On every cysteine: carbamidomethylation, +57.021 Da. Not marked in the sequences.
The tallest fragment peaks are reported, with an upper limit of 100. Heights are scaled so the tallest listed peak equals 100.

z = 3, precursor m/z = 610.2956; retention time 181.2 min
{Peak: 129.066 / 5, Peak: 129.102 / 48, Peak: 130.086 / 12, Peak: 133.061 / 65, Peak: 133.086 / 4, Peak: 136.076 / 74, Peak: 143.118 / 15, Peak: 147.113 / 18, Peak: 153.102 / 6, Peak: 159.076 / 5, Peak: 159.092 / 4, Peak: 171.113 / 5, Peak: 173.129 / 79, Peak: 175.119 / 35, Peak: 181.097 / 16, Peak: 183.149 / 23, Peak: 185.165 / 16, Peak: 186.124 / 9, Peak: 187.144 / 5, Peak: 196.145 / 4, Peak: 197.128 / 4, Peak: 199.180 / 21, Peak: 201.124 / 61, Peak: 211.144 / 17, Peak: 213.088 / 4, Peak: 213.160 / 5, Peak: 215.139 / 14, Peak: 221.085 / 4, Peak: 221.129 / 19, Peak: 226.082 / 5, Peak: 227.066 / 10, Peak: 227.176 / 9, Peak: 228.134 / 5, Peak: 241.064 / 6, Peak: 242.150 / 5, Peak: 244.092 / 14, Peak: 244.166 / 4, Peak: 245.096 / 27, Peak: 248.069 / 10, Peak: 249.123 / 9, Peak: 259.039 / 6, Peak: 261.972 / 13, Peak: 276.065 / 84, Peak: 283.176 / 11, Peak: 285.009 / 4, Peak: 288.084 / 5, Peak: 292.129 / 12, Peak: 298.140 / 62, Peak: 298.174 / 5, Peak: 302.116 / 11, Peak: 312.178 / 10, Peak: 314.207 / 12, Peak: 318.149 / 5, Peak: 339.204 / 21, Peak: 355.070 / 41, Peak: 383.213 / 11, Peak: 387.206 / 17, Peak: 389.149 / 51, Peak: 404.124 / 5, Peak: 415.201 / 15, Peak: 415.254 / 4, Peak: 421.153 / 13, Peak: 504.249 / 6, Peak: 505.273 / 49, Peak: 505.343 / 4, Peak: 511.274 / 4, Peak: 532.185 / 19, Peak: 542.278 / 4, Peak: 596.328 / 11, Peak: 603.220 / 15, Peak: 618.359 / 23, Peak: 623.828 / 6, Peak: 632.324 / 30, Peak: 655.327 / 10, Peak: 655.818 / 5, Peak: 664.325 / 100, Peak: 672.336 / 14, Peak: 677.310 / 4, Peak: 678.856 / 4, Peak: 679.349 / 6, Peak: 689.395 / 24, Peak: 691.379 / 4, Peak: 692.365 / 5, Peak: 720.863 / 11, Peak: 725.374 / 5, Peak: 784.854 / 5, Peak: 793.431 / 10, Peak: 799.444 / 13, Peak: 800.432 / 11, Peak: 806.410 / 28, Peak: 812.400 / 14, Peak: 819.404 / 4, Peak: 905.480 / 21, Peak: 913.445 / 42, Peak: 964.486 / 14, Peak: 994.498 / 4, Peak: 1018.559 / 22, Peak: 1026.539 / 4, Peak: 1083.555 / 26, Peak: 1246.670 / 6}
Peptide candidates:
- DCLIPM[+15.9949]GITSENVAHR, probability 99%
Elemental formula: C75H125N23O26S2
Precursor error: +2.3 ppm
Share of listed intensity explained: 30%
Bond coverage: 12 of 15
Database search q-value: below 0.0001
Protein: Uncharacterized protein (TRIADDRAFT_37427, B3RT97)
Protein positions: 180-195
Stretches of unproven order: D1-C2, P5-M6, N12-V13
Assigned peaks:
y1: 175.119
y2: 312.178
y3: 383.213
y5: 596.328
y6: 725.374
y7: 812.400
y8: 913.445
y9: 1026.539
y10: 1083.555
y10++: 542.278
y12++: 664.325
y13++: 720.863
b2: 276.065
b3: 389.149
y12-CH4SO++: 632.324
y12-H2O++: 655.327
y12-NH3++: 655.818
a2: 248.069
int PM[+15.9949]G: 302.116
int M[+15.9949]GI: 318.149
int CLI: 387.206
int IPM[+15.9949]G: 415.201

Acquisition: This sample is of Trichoplax sp. H2 origin. Experimental condition: material: whole animals. The proteins were cleaved with trypsin. Acquisition details: instrument Q Exactive, fragmentation HCD.